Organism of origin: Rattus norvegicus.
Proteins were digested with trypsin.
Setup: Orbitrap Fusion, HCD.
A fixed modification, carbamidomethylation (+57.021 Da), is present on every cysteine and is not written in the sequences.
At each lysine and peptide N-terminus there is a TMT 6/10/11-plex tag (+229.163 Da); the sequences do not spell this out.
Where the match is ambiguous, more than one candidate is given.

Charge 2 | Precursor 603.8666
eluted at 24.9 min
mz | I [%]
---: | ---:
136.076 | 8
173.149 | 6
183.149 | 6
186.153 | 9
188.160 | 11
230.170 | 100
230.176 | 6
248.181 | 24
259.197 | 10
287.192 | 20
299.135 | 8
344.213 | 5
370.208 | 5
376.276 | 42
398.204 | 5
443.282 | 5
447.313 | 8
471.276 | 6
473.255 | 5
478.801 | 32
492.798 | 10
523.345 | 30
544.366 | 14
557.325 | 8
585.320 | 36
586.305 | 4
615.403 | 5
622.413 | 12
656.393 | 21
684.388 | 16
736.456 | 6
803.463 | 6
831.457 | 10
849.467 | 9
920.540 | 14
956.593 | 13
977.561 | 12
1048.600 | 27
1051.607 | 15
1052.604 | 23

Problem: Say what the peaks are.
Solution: 376.276 [y_1 +K]; 523.345 [y_2 +F]; 622.413 [y_3 +V]; 736.456 [y_4 +N]; 920.540 [y_6 +PS]; 287.192 [b_1 +G]; 471.276 [b_3 +PS]; 585.320 [b_4 +N]; 684.388 [b_5 +V]; 831.457 [b_6 +F]; 259.197 [a_1]; 443.282 [a_3]; 557.325 [a_4]; 656.393 [a_5]; 803.463 [a_6]; 299.135 [int PSN]; 398.204 [int PSNV]; 230.170 [intact tag]

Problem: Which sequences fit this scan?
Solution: GPSNVFK, probability 99%

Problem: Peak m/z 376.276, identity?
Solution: m/z 376.276 corresponds to y_1, i.e. the last residue (K), charge 1+.